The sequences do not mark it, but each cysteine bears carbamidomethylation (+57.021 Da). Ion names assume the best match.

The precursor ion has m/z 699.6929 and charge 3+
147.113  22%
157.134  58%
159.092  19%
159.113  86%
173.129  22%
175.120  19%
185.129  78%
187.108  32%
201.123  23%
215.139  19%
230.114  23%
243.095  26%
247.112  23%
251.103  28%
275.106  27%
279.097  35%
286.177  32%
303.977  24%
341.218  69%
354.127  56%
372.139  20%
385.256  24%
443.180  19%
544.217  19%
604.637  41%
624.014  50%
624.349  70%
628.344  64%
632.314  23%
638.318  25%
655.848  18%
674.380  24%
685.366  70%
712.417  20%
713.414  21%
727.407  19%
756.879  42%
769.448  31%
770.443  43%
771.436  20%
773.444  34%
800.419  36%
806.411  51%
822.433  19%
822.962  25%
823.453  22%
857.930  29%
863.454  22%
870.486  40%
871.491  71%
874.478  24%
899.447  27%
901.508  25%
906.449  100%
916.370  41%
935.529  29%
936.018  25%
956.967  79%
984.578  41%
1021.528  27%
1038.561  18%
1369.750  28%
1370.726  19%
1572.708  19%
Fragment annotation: 906.449 [y16++]; 956.967 [y17++]; 185.129 [b2]; 685.366 [y12++]; 157.134 [a2]; 604.637 [y16+++]; 800.419 [y14++]; 773.444 [y7]; 286.177 [b3]; 857.930 [y15++]; 1021.528 [y9-NH3]; 901.508 [y8]; 638.318 [y17+++]; 674.380 [y6]; 443.180 [internal PDTE]; 175.120 [y1]; 1038.561 [y9]
Ranked matches:
* ALTPDTEPSFHQVVETVAR - secure, 99%
Mods: none
Formula: C92H145N25O31
Calculated monoisotopic mass: 2096.0538 Da
Error: +1.4 ppm
Cleavages seen: 10 of 18
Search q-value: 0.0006
Protein: Arylsulfatase L (ARSL, A0AAA9SHX7)
Measured neutral mass: 2096.057 Da
Specificity: one end was not made by the enzyme
Order not shown by the fragments: A1-L2, T6-E7, P8-F10, V14-A18

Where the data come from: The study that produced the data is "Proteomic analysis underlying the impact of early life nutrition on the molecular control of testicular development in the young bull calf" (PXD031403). Derived from Bos taurus. Sample conditions: material: testes parenchyma. enzyme=trypsin. Spectra were recorded on Q Exactive using HCD fragmentation.